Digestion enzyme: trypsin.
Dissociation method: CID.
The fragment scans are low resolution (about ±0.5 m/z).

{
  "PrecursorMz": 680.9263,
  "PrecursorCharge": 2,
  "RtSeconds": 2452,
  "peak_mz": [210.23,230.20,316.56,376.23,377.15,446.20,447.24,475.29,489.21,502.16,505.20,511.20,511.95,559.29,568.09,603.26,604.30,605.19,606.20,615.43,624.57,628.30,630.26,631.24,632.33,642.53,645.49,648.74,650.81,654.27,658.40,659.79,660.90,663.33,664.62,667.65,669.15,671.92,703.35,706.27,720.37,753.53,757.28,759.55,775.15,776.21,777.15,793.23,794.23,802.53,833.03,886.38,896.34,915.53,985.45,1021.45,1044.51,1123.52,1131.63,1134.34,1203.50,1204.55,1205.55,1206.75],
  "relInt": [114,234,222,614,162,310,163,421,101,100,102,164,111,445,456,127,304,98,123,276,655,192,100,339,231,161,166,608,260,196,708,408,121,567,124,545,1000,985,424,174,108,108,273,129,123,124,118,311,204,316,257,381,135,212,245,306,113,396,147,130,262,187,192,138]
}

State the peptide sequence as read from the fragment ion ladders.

The precursor at m/z 680.9263, charge 2+, has a neutral mass of 1359.838 Da.

y ladder, read from the C-terminal end, beginning with water plus a proton (19.018):
y1 376.23: +357.21 = K(+229.16)
y2 475.29: +99.06 = V
y3 604.30: +129.01 = E
y4 703.35: +99.05 = V
y5 802.53: +99.18 = V
y6 915.53: +113.00 = L/I
y7 1044.51: +128.98 = E
What is left from the last y ion to MH+: 316.34 = S with the terminal +229.16

The b ladder begins at 1.007 (a proton) and is read from the N-terminus:
b2 446.20: +445.19 = a gap, perhaps D + T, or E + S, after taking off the terminal +229.16
b3 559.29: +113.09 = L/I
b4 658.40: +99.11 = V
b5 757.28: +98.88 = V
b6 886.38: +129.10 = E
b7 985.45: +99.07 = V
Difference between MH+ less water and the last b ion: 357.38 = K(+229.16)

The peptide assignment is (+229.16)-SELVVEVK(+229.16), for which the calculated mass is 1359.838 Da. Note that the steps do not separate L from I.

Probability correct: 0.99
Ions assigned:
- parent-H2O²⁺, 671.92
- b(4), 658.40
- y(1), 376.23
- b(3), 559.29
- y(4), 703.35
- y(2), 475.29
- b(6), 886.38
- y(5), 802.53
- b(2), 446.20
- y(3), 604.30
- b(5), 757.28
- b(7), 985.45
- y(6), 915.53
- y(1) M+1, 377.15
- y(7), 1044.51
- y(3) M+1, 605.19